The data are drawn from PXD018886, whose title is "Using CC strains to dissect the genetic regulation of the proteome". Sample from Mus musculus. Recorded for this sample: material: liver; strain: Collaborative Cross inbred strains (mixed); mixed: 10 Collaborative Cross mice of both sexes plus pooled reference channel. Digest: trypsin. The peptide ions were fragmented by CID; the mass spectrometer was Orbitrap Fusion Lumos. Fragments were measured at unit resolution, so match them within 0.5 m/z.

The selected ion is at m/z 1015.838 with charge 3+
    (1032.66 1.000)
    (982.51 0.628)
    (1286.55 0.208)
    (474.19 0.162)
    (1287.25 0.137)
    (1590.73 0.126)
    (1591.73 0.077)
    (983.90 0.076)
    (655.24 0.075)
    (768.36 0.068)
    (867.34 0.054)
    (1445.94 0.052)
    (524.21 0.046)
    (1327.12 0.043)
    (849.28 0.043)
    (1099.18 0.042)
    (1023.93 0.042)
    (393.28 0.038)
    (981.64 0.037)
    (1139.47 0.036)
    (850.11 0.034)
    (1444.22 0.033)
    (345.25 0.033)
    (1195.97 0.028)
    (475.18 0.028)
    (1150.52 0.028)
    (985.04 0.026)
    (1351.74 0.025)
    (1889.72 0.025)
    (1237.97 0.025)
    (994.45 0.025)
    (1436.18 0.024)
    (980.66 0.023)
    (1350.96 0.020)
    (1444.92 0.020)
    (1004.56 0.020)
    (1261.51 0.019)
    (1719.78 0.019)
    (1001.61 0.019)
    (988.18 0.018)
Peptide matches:
1) [+229.1629]-YMMIVDPAISSAGPAGSYRPYDEGLR (0.99)
Chemical formula: C132[13C]4H210N33[15N]O41S2
Monoisotopic mass: 3044.4939 Da
Bond coverage: 10 of 25
Residues the ladder does not order: V5-D6, A8-R19, P20-D22, G24-L25
Explained peaks: 345.25: y3, 474.19: y4, 849.28: y7, 983.90: y19(2+), 1032.66: y20(2+), 1139.47: y22(2+), 1195.97: y23(2+), 1327.12: y25(2+), 393.28: b1, 524.21: b2, 655.24: b3, 768.36: b4, 982.51: b6, 1099.18: b19(2+), 1286.55: b22(2+), 1350.96: b23(2+), 1436.18: b25(2+), 1590.73: y15-H2O, 475.18: y4 iso1